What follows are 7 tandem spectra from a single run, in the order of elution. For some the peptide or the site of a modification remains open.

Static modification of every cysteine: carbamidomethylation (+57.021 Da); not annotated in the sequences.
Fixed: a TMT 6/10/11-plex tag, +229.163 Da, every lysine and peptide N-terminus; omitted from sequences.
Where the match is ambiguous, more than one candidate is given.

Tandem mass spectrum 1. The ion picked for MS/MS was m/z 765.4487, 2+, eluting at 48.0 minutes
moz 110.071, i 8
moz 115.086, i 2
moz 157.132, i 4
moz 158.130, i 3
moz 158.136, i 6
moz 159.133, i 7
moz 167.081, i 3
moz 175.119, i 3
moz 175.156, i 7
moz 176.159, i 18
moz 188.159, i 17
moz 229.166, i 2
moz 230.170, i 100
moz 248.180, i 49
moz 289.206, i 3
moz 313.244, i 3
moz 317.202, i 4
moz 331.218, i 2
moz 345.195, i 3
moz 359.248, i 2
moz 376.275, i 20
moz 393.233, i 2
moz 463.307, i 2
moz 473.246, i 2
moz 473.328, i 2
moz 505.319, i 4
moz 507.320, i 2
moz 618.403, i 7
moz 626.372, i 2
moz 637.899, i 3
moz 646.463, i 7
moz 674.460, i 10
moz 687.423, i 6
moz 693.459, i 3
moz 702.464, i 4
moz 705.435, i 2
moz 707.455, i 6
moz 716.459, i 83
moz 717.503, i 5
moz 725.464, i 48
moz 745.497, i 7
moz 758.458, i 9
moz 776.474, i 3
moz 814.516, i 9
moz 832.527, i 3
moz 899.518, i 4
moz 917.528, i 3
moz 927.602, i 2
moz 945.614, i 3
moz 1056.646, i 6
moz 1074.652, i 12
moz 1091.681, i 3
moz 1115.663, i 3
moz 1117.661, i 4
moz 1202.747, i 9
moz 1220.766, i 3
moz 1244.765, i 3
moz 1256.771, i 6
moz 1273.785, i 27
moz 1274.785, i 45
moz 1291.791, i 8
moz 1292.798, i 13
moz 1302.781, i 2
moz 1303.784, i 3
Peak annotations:
* 376.275 = y1
* 505.319 = y2
* 618.403 = y3
* 317.202 = b1
* 674.460 = b2
* 745.497 = b3
* 359.248 = y1-NH3
* 687.423 = y4-H3PO4
* 758.458 = y5-H3PO4
* 814.516 = b4-H3PO4
* 927.602 = b5-H3PO4
* 1056.646 = b6-H3PO4
* 289.206 = a1
* 646.463 = a2
* 717.503 = a3
* 716.459 = precursor-H3PO4++
* 230.170 = whole tag
Rank 1: SKAS[Phospho]LEK
Confidence: 99%
Molecular formula: C56[13C]12H120N12[15N]3O21P; Error: -0.4 ppm; Backbone bonds with an ion: 6 of 6; From protein: Monocarboxylate transporter 1 (SLC16A1, P53985); Position in protein: 210-216; Neutral mass: 1528.883 Da; Residues the ladder does not order: none

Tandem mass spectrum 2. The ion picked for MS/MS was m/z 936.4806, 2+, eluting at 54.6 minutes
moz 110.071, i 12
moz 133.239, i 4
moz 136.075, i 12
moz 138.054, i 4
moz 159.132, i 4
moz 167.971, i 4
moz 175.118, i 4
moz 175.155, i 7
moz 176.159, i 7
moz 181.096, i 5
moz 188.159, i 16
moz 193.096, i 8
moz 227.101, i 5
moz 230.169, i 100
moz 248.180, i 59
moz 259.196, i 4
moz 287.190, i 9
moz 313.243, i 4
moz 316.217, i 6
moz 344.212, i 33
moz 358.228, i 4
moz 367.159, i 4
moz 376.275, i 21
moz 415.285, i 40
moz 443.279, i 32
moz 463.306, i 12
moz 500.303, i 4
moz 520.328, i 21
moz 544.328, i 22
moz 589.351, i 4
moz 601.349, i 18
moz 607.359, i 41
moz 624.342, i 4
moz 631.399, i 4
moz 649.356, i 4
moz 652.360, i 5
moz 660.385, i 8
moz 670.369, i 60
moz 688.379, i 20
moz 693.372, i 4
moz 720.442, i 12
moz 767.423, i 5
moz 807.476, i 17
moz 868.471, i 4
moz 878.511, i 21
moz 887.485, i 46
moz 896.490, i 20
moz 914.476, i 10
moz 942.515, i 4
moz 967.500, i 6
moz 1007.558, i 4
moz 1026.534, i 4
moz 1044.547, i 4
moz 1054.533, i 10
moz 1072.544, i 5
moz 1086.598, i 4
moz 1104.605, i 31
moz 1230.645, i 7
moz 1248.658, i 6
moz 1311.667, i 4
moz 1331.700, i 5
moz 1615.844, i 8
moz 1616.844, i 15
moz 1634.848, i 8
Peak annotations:
* 376.275 = y1
* 463.306 = y2
* 520.328 = y3
* 607.359 = y4
* 720.442 = y5
* 807.476 = y6
* 878.511 = y7
* 1007.558 = y8
* 1104.605 = y9
* 287.190 = b1
* 344.212 = b2
* 443.279 = b3
* 544.328 = b4
* 601.349 = b5
* 589.351 = y4-H2O
* 1086.598 = y9-H2O
* 1230.645 = y11-H3PO4
* 1331.700 = y12-H3PO4
* 670.369 = b6-H3PO4
* 767.423 = b7-H3PO4
* 967.500 = b9-H3PO4
* 1054.533 = b10-H3PO4
* 1311.667 = b13-H3PO4
* 259.196 = a1
* 316.217 = a2
* 415.285 = a3
* 887.485 = precursor-H3PO4++
* 227.101 = int(PE)
* 230.169 = whole tag
Rank 1: GGVTGS[Phospho]PEASISGSK
Confidence: 99%
Molecular formula: C70[13C]8H133N18[15N]2O30P; Error: +1.2 ppm; Backbone bonds with an ion: 14 of 14; From protein: Neuroblast differentiation-associated protein AHNAK (AHNAK, Q09666); Position in protein: 5726-5740; Neutral mass: 1870.947 Da; Residues the ladder does not order: none

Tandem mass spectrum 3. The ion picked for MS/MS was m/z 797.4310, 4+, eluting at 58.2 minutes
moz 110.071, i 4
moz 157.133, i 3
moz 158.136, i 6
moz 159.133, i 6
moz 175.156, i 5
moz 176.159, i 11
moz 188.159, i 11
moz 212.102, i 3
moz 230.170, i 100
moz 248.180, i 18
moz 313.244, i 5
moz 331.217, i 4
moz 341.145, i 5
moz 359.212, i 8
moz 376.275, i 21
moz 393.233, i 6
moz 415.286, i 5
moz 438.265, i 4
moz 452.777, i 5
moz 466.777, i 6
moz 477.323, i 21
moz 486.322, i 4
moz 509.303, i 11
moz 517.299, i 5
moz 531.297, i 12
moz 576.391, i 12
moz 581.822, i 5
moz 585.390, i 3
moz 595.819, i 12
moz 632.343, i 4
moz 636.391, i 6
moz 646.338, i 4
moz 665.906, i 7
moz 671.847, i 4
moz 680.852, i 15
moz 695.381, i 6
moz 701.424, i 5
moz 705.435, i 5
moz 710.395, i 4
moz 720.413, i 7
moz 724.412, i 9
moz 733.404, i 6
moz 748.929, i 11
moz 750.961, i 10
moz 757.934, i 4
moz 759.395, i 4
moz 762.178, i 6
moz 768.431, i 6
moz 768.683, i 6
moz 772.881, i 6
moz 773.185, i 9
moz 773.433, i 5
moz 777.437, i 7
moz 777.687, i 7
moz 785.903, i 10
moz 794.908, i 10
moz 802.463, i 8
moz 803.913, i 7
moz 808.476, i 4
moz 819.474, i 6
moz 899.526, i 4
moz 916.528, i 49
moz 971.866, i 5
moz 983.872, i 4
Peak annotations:
* 376.275 = y1
* 477.323 = y2
* 576.391 = y3
* 705.435 = y4
* 819.474 = y5
* 916.528 = y6
* 665.906 = y8++
* 701.424 = y9++
* 750.961 = y10++
* 808.476 = y11++
* 359.212 = b1
* 466.777 = b4++
* 531.297 = b5++
* 595.819 = b6++
* 646.338 = b7++
* 899.526 = y13-H3PO4++
* 680.852 = b8-H3PO4++
* 794.908 = b10-H3PO4++
* 331.217 = a1
* 341.145 = int(PNE)
* 486.322 = int(AGK)
* 585.390 = int(VAGK)
* 230.170 = whole tag
Rank 1: ESKEEETS[Phospho]IDVAGKPNEVTK
Confidence: 95%
Molecular formula: C123[13C]16H233N28[15N]4O49P; Error: +2.2 ppm; Backbone bonds with an ion: 15 of 19; From protein: Monocarboxylate transporter 1 (SLC16A1, P53985); Position in protein: 460-479; Neutral mass: 3185.695 Da; Residues the ladder does not order: S2-E4, S8-I9, G13-K14

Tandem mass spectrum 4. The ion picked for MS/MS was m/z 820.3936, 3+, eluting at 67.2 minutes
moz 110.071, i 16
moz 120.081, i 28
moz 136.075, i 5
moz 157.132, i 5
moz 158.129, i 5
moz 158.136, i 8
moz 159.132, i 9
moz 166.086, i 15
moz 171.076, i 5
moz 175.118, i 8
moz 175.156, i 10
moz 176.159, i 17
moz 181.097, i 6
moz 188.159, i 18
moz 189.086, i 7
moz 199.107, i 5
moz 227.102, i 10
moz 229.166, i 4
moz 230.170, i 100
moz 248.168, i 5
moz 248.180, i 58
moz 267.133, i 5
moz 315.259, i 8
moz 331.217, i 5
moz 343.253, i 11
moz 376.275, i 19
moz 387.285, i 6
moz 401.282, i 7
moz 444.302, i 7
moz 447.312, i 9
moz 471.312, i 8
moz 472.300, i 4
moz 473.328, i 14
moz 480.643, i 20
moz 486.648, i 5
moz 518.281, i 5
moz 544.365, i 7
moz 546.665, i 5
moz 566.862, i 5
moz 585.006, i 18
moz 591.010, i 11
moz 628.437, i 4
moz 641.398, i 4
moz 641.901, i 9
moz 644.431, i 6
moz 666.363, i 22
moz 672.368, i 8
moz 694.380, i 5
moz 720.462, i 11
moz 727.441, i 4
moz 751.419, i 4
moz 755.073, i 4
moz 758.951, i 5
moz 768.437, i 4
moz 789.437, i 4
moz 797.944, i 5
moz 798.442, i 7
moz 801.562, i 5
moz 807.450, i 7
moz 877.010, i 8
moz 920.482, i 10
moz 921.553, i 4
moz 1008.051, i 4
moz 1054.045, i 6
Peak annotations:
* 166.086 = y1
* 267.133 = y2
* 343.253 = b1
* 444.302 = b2
* 801.562 = b3
* 401.282 = b3++
* 628.437 = b5++
* 720.462 = b7-H3PO4++
* 315.259 = a1
* 120.081 = F immonium
* 230.170 = whole tag
Rank 1: LTKPKS[Phospho]DES[Phospho]DEDTF
Confidence: 65%
Alternative assignments: LTKPKS[Phospho]DESDEDT[Phospho]F, 30%; LTKPKSDES[Phospho]DEDT[Phospho]F, 5%
From protein: UDP-sugar transporter protein SLC35A5 (SLC35A5, Q9BS91); Position in protein: 411-424; Neutral mass: 2458.159 Da

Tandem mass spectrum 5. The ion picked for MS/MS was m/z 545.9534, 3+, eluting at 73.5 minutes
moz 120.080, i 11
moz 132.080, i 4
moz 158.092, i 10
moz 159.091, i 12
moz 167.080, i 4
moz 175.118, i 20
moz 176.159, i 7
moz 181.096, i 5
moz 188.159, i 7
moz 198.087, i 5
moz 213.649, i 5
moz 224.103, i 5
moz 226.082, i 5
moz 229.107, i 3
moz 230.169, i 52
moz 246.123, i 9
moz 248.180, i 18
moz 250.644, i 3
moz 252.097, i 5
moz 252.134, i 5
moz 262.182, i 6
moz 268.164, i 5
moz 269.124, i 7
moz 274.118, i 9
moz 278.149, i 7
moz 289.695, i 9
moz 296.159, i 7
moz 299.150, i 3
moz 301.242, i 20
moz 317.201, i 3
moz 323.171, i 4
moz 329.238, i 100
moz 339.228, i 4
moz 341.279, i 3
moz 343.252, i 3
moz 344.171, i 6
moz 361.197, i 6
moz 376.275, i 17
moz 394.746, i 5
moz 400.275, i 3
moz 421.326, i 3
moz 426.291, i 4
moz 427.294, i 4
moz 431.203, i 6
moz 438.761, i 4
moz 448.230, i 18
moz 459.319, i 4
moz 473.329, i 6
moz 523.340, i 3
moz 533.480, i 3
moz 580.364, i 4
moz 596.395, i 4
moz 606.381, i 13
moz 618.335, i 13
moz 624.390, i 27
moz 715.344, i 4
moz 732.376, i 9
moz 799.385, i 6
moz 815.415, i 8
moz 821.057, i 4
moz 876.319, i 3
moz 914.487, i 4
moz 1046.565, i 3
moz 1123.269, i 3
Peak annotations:
* 175.118 = y1
* 361.197 = y2
* 448.230 = y3
* 618.335 = y5
* 732.376 = y6
* 329.238 = b1
* 426.291 = b2
* 523.340 = b3
* 624.390 = b4
* 158.092 = y1-NH3
* 344.171 = y2-NH3
* 431.203 = y3-NH3
* 715.344 = y6-NH3
* 815.415 = y7-H3PO4
* 914.487 = y8-H3PO4
* 606.381 = b4-H2O
* 301.242 = a1
* 596.395 = a4
* 246.123 = int(SW-CO)
* 274.118 = int(SW)
* 278.149 = int(PPT-H2O)
* 296.159 = int(PPT)
* 159.091 = W immonium
* 230.169 = whole tag
Rank 1: VPPTVT[Phospho]NAVSWR
Confidence: 99%
Molecular formula: C68[13C]4H116N18[15N]O22P; Error: -0.0 ppm; Backbone bonds with an ion: 9 of 11; From protein: AP-1 complex subunit mu-2 (AP1M2, Q9Y6Q5); Position in protein: 149-160; Neutral mass: 1634.838 Da; Residues the ladder does not order: V5-T6, A8-V9

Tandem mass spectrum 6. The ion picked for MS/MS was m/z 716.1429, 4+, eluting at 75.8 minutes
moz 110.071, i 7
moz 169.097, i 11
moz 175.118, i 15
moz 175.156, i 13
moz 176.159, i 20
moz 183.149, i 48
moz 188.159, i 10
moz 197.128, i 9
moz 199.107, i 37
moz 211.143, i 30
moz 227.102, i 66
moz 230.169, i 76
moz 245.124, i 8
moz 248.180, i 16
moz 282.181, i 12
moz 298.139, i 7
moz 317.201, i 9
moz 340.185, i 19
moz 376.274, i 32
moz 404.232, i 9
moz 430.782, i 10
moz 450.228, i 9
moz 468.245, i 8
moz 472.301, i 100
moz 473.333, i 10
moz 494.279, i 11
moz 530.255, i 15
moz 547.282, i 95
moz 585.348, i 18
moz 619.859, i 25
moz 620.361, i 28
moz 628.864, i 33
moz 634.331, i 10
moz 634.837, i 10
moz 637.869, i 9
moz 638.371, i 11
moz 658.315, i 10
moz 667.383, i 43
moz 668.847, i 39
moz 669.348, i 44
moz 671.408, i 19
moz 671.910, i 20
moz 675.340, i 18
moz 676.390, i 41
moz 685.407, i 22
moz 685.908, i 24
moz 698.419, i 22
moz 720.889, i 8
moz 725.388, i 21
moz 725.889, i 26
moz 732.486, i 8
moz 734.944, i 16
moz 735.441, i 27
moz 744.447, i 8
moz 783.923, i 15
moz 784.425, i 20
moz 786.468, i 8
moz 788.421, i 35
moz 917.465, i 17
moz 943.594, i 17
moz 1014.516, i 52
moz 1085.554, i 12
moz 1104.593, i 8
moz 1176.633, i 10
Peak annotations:
* 175.118 = y1
* 450.228 = y4
* 547.282 = y5
* 675.340 = y6
* 788.421 = y7
* 917.465 = y8
* 1014.516 = y9
* 1085.554 = y10
* 317.201 = b1
* 404.232 = b2
* 430.782 = b4++
* 634.331 = b7++
* 783.923 = b10++
* 245.124 = y2-NH3
* 530.255 = y5-NH3
* 658.315 = y6-NH3
* 943.594 = b5-H3PO4
* 472.301 = b5-H3PO4++
* 585.348 = b7-H3PO4++
* 628.864 = b8-H3PO4++
* 668.847 = b8-H2O++
* 685.407 = b9-H3PO4++
* 725.388 = b9-H2O++
* 734.944 = b10-H3PO4++
* 169.097 = int(AP)
* 183.149 = int(PI-CO)
* 197.128 = int(VP)
* 199.107 = int(PE-CO)
* 211.143 = int(PI)
* 227.102 = int(PE)
* 282.181 = int(PIA)
* 298.139 = int(APE)
* 340.185 = int(PEL)
* 468.245 = int(PELQ)
* 230.169 = whole tag
* 634.837 = b7++ isotope
* 669.348 = b8-H2O++ isotope
* 685.908 = b9-H3PO4++ isotope
* 725.889 = b9-H2O++ isotope
* 735.441 = b10-H3PO4++ isotope
* 784.425 = b10++ isotope
Rank 1: SSVKT[Phospho]PESIVPIAPELQPSTSR
Confidence: 99%
Molecular formula: C117[13C]8H212N29[15N]2O42P; Error: +2.5 ppm; Backbone bonds with an ion: 13 of 21; From protein: Mediator of DNA damage checkpoint protein 1 (MDC1, Q14676); Position in protein: 1563-1584; Neutral mass: 2860.542 Da; Residues the ladder does not order: V3-K4, T5-E7, S8-V10, P11-I12, S19-S21

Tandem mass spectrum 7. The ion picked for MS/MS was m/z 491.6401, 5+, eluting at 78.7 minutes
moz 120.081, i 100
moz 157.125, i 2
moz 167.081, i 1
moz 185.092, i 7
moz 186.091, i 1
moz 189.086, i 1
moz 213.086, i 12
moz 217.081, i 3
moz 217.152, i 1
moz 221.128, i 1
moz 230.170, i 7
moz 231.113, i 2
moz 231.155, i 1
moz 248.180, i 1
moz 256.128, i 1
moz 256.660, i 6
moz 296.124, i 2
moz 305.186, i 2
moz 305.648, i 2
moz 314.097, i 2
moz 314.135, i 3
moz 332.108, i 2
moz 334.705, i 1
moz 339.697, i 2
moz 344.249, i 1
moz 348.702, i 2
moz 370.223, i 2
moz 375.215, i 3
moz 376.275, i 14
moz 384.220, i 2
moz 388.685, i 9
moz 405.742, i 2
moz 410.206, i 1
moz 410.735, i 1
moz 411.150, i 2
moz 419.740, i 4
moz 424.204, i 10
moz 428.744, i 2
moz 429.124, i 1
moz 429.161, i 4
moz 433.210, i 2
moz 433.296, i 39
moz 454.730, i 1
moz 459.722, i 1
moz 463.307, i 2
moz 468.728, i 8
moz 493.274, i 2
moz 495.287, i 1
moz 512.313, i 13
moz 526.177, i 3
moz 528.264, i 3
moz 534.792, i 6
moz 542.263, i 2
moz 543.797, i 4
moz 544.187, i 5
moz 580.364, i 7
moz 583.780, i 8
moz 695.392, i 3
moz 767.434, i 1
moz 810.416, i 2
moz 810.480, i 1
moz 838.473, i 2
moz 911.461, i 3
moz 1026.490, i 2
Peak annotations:
* 376.275 = y1
* 433.296 = y2
* 217.152 = y2++
* 580.364 = y3
* 695.392 = y4
* 810.416 = y5
* 911.461 = y6
* 1026.490 = y7
* 305.648 = b3++
* 433.210 = b6++
* 468.728 = b7++
* 542.263 = b8++
* 512.313 = b3-H3PO4
* 256.660 = b3-H3PO4++
* 305.186 = b4-H3PO4++
* 348.702 = b5-H3PO4++
* 388.685 = b5-H2O++
* 767.434 = b6-H3PO4
* 384.220 = b6-H3PO4++
* 424.204 = b6-H2O++
* 838.473 = b7-H3PO4
* 419.740 = b7-H3PO4++
* 459.722 = b7-H2O++
* 493.274 = b8-H3PO4++
* 543.797 = b9-H3PO4++
* 583.780 = b9-H2O++
* 167.081 = int(PS-H2O)
* 185.092 = int(PS)
* 189.086 = int(DT-CO)
* 213.086 = int(PD)
* 217.081 = int(DT)
* 256.128 = int(PSA)
* 296.124 = int(PDT-H2O)
* 314.097 = int(DTD-H2O)
* 314.135 = int(PDT)
* 332.108 = int(DTD)
* 429.161 = int(PDTD)
* 544.187 = int(PDTDD)
* 120.081 = F immonium
* 230.170 = whole tag
Rank 1: RGS[Phospho]PSAAFTFPDTDDFGK
Confidence: 99%
Molecular formula: C101[13C]8H163N24[15N]2O36P; Error: -1.2 ppm; Backbone bonds with an ion: 11 of 17; From protein: Tetratricopeptide repeat protein 7A (TTC7A, Q9ULT0); Position in protein: 49-66; Neutral mass: 2453.164 Da; Residues the ladder does not order: R1-S3, P4-A6, T9-P11

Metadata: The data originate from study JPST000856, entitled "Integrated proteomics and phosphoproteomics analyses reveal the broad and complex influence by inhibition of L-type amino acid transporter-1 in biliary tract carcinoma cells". The material is from Homo sapiens. The proteins had been digested by trypsin. Acquisition was done on Q Exactive.